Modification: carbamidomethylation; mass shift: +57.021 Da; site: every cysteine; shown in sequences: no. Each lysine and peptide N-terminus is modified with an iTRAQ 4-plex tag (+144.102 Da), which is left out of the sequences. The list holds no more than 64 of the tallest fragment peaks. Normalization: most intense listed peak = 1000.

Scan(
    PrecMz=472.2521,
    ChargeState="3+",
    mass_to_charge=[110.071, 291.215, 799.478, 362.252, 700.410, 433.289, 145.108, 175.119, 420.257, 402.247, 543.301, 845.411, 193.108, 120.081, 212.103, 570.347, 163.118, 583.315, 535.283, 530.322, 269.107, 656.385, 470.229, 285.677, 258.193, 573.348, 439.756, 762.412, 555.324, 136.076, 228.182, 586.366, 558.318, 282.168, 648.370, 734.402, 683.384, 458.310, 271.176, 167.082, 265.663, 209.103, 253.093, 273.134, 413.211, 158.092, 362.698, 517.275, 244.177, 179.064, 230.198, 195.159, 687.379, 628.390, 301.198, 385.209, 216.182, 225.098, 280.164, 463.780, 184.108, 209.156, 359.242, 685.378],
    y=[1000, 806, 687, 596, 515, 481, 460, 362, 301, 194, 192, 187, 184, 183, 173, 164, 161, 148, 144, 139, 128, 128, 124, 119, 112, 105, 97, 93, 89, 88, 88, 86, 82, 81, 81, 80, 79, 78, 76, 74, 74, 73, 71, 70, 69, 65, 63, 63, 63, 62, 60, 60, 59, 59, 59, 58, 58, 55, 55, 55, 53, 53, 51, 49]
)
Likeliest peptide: HMGLFDHAAK, 99%
Modified residues: only the fixed ones
Chemical formula: C58[13C]6H99N17[15N]2O15S
Precursor mass error: -6.1 ppm
Explained intensity: 43%
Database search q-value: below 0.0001
Source protein: Isocitrate dehydrogenase [NAD] subunit alpha, mitochondrial (Idh3a, Q9D6R2)
Taxon: Mus musculus
Precursor neutral mass: 1413.734 Da
Fragment ions:
110.071: immonium H
120.081: immonium F
145.108: whole tag
282.168: b1
285.677: y4++
291.215: y1
362.252: y2
385.209: a2
413.211: b2
433.289: y3
470.229: b3
570.347: y4
583.315: b4
685.378: y5
845.411: b6

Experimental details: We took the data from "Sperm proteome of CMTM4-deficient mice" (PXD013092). The analysed material came from Mus musculus. Experimental condition: material: sperm; itraq mix: Cmtm4 knockout and wild type. Proteins were digested with trypsin. Measured on Q Exactive.